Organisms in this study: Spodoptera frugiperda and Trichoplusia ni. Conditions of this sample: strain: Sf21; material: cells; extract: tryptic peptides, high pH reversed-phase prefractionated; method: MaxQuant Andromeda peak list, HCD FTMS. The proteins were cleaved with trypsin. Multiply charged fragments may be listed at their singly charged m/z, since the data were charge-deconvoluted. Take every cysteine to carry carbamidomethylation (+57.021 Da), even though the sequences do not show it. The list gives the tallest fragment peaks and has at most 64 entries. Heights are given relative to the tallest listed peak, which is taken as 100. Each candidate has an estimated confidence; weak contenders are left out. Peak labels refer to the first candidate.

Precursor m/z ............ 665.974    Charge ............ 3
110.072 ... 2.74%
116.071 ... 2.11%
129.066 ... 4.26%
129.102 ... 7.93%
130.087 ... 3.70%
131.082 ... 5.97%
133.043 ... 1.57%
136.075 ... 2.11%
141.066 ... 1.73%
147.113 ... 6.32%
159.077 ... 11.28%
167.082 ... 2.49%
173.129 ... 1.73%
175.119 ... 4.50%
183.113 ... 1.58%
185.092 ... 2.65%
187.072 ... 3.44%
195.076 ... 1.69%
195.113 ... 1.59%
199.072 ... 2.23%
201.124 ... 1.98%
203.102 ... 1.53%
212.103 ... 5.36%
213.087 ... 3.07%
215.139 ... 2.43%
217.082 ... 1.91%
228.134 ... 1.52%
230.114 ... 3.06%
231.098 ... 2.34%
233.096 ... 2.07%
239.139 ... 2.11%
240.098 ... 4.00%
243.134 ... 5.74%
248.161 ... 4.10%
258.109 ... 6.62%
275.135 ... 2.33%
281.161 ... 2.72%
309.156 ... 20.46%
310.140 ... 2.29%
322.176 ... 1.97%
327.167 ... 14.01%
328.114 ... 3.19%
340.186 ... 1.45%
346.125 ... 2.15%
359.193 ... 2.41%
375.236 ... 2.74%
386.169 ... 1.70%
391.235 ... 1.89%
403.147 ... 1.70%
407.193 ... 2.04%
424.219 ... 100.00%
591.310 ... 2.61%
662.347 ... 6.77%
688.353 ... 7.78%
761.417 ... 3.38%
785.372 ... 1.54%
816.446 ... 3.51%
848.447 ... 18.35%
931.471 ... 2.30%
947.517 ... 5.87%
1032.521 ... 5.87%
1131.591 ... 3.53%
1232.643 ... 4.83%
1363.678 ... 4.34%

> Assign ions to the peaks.
* 147.113 = y(1) +K
* 248.161 = y(2) +T
* 688.353 = y(6)
* 816.446 = y(7) +K
* 931.471 = y(8) +D
* 1032.521 = y(9) +T
* 1131.591 = y(10) +V
* 1232.643 = y(11) +T
* 1363.678 = y(12) +M
* 159.077 = b(2) +TG
* 403.147 = b(4) +ED
* 129.102 = y(1)-H2O
* 130.087 = y(1)-NH3
* 116.071 = y(2)-NH3++
* 141.066 = b(2)-H2O
* 131.082 = a(2)
* 328.114 = int. EDT-H2O
* 346.125 = int. EDT

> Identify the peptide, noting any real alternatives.
TGEDTEMTVTDKPDEVTK - 99%

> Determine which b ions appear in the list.
b2 and b4.